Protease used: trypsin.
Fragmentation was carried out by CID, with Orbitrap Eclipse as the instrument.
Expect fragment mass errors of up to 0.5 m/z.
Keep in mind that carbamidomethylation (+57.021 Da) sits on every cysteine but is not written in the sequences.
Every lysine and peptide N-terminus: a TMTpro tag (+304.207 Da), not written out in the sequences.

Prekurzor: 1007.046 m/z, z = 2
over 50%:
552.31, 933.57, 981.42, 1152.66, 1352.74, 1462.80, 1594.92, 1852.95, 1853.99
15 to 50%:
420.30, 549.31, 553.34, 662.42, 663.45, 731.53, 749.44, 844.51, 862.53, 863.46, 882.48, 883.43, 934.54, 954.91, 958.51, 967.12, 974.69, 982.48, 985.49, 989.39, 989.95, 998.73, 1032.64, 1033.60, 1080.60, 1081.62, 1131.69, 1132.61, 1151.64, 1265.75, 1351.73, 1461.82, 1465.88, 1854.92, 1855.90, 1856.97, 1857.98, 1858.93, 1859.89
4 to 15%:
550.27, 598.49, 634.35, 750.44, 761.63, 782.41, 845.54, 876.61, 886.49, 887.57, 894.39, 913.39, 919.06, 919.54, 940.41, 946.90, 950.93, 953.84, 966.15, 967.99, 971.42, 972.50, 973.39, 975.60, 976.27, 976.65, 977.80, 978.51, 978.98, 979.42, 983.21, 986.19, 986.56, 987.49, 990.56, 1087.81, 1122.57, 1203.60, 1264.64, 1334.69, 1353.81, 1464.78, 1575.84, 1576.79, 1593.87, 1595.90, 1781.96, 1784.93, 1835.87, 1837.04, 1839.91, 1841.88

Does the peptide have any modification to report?
No, none.

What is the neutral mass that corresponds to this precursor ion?
2012.077 Da [(m/z − 1.00728) × 2].

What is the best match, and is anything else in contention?
DELSLAVVTNDIYTR
Est. probability: 99%

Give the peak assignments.
552.31 [y4], 882.48 [y7], 981.42 [y8], 1080.60 [y9], 1151.64 [y10], 1264.64 [y11], 1351.73 [y12], 1464.78 [y13], 1593.87 [y14], 420.30 [b1], 549.31 [b2], 662.42 [b3], 749.44 [b4], 862.53 [b5], 933.57 [b6], 1032.64 [b7], 1131.69 [b8], 1461.82 [b11], 1334.69 [y12-NH3], 1575.84 [y14-H2O], 844.51 [b5-H2O], 634.35 [a3], 550.27 [b2+i], 663.45 [b3+i], 750.44 [b4+i], 845.54 [b5-H2O+i], 863.46 [b5+i], 934.54 [b6+i], 982.48 [y8+i], 1132.61 [b8+i]

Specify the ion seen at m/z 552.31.
At m/z 552.31: y4, corresponding to the last 4 residues (IYTR), charge 1+.

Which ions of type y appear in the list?
y4, y7, y8, y9, y10, y11, y12, y13 and y14.

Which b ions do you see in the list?
b1, b2, b3, b4, b5, b6, b7, b8 and b11.

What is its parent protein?
Urease accessory protein UreG (ureG, A0A291Q0X2), residues 52 to 66.